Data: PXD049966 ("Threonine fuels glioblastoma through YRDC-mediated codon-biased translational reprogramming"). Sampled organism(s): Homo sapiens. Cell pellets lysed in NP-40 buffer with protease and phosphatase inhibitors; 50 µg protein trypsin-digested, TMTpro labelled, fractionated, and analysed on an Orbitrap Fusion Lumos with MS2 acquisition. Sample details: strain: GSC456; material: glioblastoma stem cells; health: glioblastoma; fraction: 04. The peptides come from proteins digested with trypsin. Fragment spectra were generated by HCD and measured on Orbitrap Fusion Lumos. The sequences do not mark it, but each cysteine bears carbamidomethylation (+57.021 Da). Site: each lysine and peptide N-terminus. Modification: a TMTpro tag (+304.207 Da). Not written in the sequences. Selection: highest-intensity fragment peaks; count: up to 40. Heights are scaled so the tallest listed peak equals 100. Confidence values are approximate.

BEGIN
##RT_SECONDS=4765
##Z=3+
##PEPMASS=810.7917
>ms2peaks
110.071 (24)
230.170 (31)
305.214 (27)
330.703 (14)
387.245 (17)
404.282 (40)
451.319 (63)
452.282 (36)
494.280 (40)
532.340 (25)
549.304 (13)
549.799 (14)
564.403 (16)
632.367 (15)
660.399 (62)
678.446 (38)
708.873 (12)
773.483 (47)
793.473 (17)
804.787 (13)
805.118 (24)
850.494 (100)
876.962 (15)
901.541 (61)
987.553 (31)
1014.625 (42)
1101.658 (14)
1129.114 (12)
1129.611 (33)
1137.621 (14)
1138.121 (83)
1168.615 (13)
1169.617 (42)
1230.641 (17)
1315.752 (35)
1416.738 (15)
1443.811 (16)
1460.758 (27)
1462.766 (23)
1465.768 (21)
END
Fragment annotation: 850.494 [y5], 451.319 [y1], 660.399 [b3], 901.541 [b5], 773.483 [b4], 1014.625 [b6], 494.280 [y6^2+], 404.282 [b1], 678.446 [y3], 1315.752 [b9], 987.553 [y6], 305.214 [cleaved tag], 532.340 [b2], 805.118 [precursor-17^3+], 110.071 [imm. H], 1230.641 [y8], 793.473 [y4], 564.403 [y2], 1443.811 [b10], 876.962 [b13^2+], 1416.738 [y10], 549.799 [y7-17^2+], 1101.658 [b7], 549.304 [y7-18^2+], 804.787 [precursor-18^3+], 708.873 [y10^2+]
What it could be:
#1 VQQLQISVDQHGDNLK | 0.99
Modifications: only the fixed ones | Chemical formula: C93[13C]14H178N26[15N]4O33 | Calculated mass: 2429.3524 Da | Precursor error: +0.4 ppm | Intensity explained: 68% | Bonds covered: 15 of 15 | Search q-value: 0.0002 | Measured neutral mass: 2429.353 Da